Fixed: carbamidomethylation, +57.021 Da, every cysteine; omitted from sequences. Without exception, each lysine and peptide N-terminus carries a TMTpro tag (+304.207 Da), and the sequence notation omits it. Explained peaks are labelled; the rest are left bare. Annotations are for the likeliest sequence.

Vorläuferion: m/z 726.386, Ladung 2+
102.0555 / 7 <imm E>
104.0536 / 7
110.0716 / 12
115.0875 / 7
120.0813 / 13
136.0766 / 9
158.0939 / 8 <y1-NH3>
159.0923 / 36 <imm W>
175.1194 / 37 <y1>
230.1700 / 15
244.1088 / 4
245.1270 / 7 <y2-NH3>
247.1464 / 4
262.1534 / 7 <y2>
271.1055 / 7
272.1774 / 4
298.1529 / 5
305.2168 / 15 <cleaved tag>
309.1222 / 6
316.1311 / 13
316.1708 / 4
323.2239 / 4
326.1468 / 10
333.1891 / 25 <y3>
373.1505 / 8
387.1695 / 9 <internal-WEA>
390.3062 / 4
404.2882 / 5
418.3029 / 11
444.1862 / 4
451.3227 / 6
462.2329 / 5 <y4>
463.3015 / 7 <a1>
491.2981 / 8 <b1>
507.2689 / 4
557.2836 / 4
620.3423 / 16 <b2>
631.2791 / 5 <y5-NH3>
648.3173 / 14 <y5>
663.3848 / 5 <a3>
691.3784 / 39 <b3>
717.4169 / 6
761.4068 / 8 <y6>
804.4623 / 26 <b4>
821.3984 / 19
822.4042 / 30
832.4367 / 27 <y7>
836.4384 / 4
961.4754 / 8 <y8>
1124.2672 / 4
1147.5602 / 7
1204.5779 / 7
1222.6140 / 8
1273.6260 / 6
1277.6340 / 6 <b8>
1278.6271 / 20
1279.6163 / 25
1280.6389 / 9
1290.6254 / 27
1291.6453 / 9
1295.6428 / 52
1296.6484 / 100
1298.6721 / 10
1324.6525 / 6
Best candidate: WEAIWEASR (99%)
Chemical formula: C61[13C]7H99N15[15N]2O18; Matched intensity: 39%; Cleavages seen: 8 of 8; Protein match: LIM domain only 7 (Lmo7, A0AAQ4VMW3); Location: 620-628; Protein's organism: Mus musculus; Precursor neutral mass: 1450.757 Da

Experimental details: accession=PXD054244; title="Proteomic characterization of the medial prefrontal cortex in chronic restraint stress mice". Species of origin: Mus musculus. The sample: material: medial prefrontal cortex. Digestion was done with trypsin. Tandem mass spectra were obtained on Orbitrap Fusion Lumos.